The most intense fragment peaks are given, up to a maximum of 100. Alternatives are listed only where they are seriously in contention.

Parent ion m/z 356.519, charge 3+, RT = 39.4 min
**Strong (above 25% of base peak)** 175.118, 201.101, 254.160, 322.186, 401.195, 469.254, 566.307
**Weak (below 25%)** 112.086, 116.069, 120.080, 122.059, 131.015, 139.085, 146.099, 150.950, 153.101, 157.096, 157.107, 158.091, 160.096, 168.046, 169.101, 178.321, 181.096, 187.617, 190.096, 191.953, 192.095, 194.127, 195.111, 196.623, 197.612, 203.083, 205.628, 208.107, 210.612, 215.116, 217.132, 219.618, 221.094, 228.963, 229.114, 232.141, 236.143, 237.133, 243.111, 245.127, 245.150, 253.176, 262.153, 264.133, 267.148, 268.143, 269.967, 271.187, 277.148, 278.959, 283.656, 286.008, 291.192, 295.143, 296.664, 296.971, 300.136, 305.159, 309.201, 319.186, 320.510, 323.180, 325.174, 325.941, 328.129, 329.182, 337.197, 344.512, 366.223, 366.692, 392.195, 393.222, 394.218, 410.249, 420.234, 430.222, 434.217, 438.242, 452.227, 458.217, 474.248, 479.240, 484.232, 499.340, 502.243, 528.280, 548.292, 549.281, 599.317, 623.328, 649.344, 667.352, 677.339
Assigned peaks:
- 112.086: R-NH3 immonium
- 120.080: F immonium
- 157.107: y1-H2O
- 158.091: y1-NH3
- 175.118: y1
- 192.095: b3-H2O 2+
- 201.101: b3 2+
- 217.132: int(PF-CO)
- 237.133: b2-NH3
- 243.111: b4-NH3 2+
- 245.127: int(PF)
- 254.160: b2
- 267.148: int(FF-CO)
- 283.656: y4 2+
- 295.143: int(FF)
- 305.159: y2-NH3
- 322.186: y2
- 325.174: y5-H2O 2+
- 337.197: b3-CH4SO
- 392.195: int(PFF)
- 401.195: b3
- 438.242: b4-CH4SO
- 452.227: y3-NH3
- 469.254: y3
- 474.248: a4
- 484.232: b4-H2O
- 502.243: b4
- 548.292: y4-H2O
- 549.281: y4-NH3
- 566.307: y4
- 649.344: y5-H2O
- 667.352: y5
Peptide candidates:
* RPM[Oxidation]TPFFR	confident, 99%
Molecular formula: C49H74N14O11S; Cleavages seen: 6 of 7; Precursor neutral mass: 1066.535 Da

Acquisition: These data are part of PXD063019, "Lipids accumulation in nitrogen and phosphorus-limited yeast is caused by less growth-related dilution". Species in the dataset: Yarrowia lipolytica and Rhodotorula toruloides. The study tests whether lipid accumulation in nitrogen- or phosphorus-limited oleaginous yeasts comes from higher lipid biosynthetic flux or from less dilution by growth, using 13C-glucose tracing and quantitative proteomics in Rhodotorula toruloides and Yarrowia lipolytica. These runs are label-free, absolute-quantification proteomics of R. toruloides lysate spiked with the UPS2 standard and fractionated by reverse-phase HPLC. Experimental condition: strain: IFO0880; material: cells; method: label-free data-dependent acquisition, Orbitrap Fusion Lumos. Protease used: trypsin. Fragmented by HCD.